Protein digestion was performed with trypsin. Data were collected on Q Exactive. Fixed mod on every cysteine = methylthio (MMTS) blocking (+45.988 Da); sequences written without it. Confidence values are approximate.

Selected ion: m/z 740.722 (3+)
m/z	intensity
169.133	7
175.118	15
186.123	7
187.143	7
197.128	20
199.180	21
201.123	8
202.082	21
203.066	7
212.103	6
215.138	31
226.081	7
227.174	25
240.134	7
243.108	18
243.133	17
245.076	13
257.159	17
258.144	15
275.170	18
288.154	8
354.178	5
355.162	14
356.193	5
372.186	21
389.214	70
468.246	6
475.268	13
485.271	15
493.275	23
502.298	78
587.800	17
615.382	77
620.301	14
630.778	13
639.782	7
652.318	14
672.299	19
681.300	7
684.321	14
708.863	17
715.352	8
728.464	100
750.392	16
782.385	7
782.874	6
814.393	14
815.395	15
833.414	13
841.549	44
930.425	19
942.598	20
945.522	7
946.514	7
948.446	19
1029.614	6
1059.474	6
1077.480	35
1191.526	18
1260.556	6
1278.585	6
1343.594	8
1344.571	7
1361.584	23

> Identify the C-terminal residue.
Lysine [K].

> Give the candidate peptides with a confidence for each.
ELIHPNEDENSTLLILNQK [99%]

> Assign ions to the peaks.
m/z 275.17: y2
m/z 389.21: y3
m/z 502.30: y4
m/z 615.38: y5
m/z 728.46: y6
m/z 841.55: y7
m/z 942.60: y8
m/z 243.13: b2
m/z 493.28: b4
m/z 833.41: b7
m/z 948.45: b8
m/z 1077.48: b9
m/z 1191.53: b10
m/z 639.78: b11²⁺
m/z 257.16: y2-H2O
m/z 258.14: y2-NH3
m/z 372.19: y3-NH3
m/z 485.27: y4-NH3
m/z 475.27: b4-H2O
m/z 815.40: b7-H2O
m/z 930.43: b8-H2O
m/z 1059.47: b9-H2O
m/z 1260.56: b11-H2O
m/z 630.78: b11-H2O²⁺
m/z 1361.58: b12-H2O
m/z 681.30: b12-H2O²⁺
m/z 215.14: a2
m/z 199.18: internal LI-CO
m/z 202.08: internal NS
m/z 212.10: internal PN
m/z 227.17: internal LI
m/z 243.11: internal NQ
m/z 245.08: internal ED
m/z 356.19: internal LNQ